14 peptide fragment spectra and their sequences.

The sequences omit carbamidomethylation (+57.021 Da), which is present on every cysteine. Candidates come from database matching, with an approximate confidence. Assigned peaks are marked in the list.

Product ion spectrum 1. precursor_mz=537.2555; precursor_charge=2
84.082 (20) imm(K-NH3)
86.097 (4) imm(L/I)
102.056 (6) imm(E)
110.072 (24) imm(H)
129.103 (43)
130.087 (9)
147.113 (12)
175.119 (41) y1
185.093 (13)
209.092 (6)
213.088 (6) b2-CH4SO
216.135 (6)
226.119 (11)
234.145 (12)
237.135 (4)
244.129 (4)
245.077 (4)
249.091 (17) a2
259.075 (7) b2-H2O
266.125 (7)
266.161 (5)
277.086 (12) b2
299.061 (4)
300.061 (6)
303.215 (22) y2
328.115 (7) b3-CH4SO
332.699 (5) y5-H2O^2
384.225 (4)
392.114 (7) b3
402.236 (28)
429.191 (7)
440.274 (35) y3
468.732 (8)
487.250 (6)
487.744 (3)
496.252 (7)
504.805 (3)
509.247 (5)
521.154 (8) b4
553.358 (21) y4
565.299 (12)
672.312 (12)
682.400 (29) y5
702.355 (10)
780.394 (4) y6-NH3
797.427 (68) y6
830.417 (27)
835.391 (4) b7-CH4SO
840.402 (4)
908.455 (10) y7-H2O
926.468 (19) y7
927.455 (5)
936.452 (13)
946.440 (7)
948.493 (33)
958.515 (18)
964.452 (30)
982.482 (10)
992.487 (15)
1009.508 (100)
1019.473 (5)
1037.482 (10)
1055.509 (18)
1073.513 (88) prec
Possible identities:
1. M(ox)EDELHKR (99%)
Matched intensity: 46%

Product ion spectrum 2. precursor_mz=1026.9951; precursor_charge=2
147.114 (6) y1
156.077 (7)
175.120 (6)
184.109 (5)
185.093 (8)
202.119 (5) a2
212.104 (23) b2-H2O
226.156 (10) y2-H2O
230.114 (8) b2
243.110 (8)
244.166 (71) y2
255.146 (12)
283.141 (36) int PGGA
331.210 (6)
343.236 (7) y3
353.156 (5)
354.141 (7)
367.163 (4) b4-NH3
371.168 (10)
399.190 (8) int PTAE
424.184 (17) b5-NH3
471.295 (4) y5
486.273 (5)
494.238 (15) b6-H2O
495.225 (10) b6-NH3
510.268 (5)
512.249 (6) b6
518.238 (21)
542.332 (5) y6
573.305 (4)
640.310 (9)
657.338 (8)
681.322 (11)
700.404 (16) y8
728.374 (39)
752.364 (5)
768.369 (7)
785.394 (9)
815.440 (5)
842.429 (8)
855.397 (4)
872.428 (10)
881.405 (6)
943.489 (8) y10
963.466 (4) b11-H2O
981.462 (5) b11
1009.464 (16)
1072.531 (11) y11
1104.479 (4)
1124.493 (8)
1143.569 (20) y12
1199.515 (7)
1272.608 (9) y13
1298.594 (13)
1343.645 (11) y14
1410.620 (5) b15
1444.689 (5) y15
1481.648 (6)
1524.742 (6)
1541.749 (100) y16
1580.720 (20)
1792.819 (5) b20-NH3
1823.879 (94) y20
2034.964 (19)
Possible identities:
1. QTPGGAPTAEAEQDGTAGAVPK (99%)
Matched intensity: 62%

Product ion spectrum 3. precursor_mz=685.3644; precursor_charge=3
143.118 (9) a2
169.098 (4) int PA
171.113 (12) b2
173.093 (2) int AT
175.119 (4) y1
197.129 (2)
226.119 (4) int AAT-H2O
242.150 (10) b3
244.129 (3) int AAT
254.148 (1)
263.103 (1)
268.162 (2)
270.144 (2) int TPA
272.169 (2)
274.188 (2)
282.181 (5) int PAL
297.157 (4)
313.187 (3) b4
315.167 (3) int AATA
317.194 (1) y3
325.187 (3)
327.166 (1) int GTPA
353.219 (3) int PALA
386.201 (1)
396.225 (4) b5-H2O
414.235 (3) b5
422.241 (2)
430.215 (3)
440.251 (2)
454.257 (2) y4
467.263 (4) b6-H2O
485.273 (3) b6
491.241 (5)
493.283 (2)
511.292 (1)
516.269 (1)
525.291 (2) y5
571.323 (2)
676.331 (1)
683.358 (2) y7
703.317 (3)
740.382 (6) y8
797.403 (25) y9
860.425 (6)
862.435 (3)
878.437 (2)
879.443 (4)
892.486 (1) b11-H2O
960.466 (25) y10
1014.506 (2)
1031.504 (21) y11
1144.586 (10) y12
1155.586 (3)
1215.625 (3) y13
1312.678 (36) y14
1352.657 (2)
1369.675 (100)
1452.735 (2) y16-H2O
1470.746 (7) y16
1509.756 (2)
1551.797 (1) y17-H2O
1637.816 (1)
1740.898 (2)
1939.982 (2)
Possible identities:
1. AVAATAVGTPALAYGGGTAHAAR (99%)
Matched intensity: 56%

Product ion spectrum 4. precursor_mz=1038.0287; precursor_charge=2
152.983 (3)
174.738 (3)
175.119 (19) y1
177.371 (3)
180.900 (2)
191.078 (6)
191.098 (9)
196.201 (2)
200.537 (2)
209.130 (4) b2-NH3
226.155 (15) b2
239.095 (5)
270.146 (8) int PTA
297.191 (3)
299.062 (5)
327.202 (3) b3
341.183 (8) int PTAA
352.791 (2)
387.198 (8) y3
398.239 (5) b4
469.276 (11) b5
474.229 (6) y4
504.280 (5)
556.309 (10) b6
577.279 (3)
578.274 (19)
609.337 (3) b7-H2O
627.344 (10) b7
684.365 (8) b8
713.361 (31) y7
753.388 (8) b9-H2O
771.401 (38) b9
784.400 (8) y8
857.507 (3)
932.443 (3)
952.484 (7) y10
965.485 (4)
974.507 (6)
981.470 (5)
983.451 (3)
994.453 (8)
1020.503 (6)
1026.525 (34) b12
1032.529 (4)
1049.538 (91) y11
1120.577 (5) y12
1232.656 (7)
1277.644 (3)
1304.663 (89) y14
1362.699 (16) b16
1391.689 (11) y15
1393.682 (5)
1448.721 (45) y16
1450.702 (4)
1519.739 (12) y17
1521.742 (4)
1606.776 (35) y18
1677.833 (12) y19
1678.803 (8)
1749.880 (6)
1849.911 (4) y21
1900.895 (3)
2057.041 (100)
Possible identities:
1. KPTAASAGSPSAPPAAPAASPDR (98%)
Matched intensity: 69%

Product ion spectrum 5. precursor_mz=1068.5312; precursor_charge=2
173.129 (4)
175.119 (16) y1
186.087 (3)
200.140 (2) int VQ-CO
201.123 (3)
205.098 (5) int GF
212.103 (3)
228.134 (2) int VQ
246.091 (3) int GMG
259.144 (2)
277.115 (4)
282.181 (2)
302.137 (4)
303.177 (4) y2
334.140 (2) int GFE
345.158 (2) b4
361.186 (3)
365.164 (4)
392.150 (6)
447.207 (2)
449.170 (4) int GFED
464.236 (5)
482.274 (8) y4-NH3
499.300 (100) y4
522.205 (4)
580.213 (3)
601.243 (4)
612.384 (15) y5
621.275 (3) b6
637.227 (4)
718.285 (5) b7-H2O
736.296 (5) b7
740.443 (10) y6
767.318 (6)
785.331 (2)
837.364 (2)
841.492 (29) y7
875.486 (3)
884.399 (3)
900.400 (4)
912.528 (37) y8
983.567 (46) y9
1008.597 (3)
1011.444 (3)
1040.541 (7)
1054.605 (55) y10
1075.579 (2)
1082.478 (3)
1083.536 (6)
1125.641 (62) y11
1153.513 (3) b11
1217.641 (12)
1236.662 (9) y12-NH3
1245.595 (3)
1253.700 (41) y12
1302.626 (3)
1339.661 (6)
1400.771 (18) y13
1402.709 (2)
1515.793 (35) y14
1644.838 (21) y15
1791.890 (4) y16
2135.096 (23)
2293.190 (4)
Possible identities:
1. VGMGFEDFQAAAATQIPVQR (99%)
Matched intensity: 77%

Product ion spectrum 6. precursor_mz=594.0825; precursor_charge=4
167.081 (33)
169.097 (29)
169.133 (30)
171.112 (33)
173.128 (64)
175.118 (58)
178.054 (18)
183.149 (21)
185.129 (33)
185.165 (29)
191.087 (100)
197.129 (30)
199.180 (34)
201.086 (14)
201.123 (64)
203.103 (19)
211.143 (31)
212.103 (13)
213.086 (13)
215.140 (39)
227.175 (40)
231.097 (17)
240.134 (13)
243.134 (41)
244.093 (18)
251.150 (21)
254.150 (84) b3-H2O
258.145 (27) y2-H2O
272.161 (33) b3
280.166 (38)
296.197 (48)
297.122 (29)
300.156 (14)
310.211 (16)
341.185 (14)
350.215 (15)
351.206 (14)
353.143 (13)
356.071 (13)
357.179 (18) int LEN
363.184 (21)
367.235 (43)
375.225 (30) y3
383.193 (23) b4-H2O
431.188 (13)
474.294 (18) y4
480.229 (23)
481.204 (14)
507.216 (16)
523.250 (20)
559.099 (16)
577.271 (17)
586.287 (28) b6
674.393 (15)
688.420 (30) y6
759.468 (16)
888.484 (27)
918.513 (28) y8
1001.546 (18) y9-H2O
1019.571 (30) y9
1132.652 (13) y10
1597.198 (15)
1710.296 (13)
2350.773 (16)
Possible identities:
1. SALENAASIASLLLTTETLVVEK (90%)
Matched intensity: 22%

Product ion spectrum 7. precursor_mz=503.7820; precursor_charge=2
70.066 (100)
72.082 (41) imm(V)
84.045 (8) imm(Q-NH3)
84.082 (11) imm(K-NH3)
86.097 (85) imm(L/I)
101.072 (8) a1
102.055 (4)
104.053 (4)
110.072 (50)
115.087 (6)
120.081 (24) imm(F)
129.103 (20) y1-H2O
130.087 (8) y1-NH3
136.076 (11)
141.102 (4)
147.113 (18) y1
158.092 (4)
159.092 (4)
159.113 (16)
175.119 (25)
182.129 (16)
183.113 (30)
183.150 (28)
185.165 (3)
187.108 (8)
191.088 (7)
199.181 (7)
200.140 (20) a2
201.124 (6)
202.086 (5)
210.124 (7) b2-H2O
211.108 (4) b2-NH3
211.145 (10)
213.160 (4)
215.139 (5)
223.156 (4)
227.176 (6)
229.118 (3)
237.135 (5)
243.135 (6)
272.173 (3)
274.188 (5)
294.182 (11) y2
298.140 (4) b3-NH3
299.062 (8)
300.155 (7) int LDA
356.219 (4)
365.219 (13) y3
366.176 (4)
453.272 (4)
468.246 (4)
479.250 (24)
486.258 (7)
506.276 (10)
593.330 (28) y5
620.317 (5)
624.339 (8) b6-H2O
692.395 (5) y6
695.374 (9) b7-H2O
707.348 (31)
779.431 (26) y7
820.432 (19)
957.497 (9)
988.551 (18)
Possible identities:
1. QVSVLDAFK (99%)
Matched intensity: 41%

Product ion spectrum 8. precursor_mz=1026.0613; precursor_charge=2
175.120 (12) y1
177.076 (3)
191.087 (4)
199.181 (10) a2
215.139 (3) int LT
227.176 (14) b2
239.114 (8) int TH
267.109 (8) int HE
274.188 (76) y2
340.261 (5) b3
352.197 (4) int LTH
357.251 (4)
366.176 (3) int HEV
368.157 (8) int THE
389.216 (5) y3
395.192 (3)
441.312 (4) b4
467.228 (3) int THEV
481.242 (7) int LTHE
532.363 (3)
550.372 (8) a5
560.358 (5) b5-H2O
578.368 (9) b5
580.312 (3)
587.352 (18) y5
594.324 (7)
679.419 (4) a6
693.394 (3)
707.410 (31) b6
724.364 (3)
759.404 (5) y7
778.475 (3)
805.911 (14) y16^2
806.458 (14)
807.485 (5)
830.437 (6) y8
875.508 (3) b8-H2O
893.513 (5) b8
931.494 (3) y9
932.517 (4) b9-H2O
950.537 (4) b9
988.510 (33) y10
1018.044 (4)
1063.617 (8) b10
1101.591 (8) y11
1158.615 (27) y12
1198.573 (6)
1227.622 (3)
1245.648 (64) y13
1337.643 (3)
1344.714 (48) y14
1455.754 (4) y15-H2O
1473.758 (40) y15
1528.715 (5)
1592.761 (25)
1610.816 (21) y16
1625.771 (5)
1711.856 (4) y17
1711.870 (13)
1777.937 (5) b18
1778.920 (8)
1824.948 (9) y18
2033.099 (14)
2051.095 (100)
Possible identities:
1. IILTHEVSGLGTAGDVVDVR (99%)
Matched intensity: 70%

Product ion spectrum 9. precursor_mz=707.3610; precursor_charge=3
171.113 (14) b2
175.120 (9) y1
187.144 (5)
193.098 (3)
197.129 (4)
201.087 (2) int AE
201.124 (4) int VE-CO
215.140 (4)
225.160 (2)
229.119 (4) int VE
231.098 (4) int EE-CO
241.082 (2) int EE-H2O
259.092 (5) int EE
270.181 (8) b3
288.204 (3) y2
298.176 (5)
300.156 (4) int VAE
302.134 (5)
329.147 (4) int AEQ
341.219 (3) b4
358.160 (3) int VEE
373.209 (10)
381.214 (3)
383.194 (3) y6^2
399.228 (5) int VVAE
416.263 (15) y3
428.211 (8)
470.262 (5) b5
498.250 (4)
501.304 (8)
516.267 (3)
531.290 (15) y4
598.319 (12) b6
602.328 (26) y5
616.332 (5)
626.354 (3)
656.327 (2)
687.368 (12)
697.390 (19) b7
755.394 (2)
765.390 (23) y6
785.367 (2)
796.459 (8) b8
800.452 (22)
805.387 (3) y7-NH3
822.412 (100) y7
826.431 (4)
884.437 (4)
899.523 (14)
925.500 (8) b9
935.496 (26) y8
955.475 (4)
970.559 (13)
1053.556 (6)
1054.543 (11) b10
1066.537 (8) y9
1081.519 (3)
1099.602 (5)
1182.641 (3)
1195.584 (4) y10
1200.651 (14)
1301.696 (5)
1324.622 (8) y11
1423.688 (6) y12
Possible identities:
1. AVVAEQVVEEMLGYADQIR (99%)
Matched intensity: 67%

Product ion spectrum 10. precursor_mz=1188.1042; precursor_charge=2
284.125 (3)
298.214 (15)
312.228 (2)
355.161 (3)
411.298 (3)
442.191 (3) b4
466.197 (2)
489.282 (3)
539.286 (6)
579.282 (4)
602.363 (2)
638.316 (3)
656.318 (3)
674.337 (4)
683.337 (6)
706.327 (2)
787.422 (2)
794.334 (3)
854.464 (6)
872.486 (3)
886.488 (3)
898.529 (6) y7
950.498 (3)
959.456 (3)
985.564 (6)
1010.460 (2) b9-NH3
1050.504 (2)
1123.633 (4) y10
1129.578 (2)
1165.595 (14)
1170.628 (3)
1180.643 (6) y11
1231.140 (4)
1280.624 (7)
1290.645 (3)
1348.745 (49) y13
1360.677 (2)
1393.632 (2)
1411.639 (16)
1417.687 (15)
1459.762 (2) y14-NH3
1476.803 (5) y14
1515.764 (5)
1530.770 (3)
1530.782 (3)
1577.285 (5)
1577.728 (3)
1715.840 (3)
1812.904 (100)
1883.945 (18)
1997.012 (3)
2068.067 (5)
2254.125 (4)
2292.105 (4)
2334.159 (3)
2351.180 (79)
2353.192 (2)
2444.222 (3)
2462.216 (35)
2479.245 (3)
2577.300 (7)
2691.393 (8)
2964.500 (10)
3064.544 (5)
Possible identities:
1. ENTPQTDLQPAGPGAPVWVELR (90%)
Matched intensity: 14%

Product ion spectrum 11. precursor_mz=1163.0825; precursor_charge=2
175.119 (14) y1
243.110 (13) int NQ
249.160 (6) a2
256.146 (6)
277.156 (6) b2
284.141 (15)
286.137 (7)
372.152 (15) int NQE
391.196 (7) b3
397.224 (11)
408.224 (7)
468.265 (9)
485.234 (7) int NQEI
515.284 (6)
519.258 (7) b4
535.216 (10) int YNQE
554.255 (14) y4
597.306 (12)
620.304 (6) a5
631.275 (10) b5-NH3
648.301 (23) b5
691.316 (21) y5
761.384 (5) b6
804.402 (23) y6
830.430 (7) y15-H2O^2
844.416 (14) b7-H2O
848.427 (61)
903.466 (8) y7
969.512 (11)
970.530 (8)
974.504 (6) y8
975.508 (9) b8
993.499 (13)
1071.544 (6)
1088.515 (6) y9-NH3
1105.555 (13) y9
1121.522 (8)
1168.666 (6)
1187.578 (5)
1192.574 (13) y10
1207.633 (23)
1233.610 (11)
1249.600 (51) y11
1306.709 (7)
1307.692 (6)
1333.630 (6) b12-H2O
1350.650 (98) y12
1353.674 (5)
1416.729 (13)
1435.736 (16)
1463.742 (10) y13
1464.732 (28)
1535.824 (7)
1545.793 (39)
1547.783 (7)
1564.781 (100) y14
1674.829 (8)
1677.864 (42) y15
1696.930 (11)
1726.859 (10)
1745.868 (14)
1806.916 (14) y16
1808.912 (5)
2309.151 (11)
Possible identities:
1. IYNQEITITGSMAVLHSYER (99%)
Matched intensity: 59%

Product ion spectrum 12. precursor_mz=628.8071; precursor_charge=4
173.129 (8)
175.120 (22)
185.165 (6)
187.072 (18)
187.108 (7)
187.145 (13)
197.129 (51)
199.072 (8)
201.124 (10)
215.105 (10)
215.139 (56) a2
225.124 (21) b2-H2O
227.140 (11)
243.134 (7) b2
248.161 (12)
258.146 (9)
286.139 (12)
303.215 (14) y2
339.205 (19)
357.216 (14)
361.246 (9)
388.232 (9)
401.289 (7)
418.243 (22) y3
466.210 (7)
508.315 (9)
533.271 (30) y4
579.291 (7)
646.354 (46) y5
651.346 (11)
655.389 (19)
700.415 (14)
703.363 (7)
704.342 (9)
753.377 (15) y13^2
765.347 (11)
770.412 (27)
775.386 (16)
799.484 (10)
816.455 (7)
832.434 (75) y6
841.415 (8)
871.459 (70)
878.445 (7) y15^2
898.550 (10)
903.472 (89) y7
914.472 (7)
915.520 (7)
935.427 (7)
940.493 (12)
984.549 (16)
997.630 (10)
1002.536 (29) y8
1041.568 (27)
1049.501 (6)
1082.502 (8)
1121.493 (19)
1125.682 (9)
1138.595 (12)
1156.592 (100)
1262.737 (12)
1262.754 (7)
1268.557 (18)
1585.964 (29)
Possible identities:
1. ELGEDNVHIGPSDFVAWLDDRK (90%)
Matched intensity: 34%

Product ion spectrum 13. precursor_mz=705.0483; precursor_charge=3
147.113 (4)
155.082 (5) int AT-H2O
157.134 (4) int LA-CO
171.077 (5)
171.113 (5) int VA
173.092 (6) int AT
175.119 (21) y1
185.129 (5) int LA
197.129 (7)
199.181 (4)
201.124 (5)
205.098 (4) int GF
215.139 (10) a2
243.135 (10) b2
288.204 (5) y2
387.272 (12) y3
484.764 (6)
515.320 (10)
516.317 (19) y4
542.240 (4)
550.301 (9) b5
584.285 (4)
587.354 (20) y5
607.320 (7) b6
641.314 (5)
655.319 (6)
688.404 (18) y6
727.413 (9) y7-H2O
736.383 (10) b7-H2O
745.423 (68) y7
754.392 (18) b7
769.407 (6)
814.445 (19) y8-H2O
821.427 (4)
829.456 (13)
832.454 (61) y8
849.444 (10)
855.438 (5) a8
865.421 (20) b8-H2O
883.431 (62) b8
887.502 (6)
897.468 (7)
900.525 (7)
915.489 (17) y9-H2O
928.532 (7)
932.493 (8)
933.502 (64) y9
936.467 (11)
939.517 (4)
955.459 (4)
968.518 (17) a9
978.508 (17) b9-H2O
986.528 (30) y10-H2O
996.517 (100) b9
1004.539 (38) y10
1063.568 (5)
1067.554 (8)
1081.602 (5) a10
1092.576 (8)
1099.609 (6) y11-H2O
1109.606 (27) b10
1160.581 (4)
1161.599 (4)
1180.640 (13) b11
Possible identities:
1. ELVAHGFELLATSGTAEVLR (99%)
Matched intensity: 81%

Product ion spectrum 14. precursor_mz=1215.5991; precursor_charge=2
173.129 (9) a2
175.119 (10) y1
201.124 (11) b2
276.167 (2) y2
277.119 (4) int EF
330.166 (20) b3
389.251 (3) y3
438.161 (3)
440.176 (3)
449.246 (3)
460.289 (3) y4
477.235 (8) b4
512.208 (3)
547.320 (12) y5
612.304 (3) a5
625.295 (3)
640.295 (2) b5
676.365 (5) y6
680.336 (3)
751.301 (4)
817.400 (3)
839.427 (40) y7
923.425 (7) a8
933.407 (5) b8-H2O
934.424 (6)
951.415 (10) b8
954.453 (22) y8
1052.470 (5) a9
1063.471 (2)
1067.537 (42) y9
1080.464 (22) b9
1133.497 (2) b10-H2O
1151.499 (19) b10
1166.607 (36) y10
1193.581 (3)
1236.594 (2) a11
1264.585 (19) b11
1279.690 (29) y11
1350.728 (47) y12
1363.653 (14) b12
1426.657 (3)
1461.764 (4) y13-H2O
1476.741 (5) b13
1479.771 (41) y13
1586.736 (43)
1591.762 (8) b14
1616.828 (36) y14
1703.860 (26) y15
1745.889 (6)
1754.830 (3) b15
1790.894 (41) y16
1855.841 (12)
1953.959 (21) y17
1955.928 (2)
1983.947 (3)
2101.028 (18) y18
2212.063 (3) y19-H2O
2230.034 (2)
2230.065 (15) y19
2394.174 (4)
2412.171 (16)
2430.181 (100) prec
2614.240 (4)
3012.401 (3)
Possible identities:
1. TVEFYSSHEALVLDYESALTR (99%)
Matched intensity: 85%

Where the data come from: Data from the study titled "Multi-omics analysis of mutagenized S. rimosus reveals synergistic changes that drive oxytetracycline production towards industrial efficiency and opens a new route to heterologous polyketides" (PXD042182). The sample was sourced from Streptomyces rimosus subsp. rimosus. Glass-bead lysis in ammonium bicarbonate, trifluoroethanol, DTT/iodoacetamide, trypsin digestion, SepPak cleanup; nanoLC C18 67 min gradient on Q Exactive Plus, data-dependent top 10 HCD; MaxQuant label-free quantification. Enzyme: trypsin. Peaks come from MaxQuant's processed lists, in which most multiply charged fragments are given as 1+.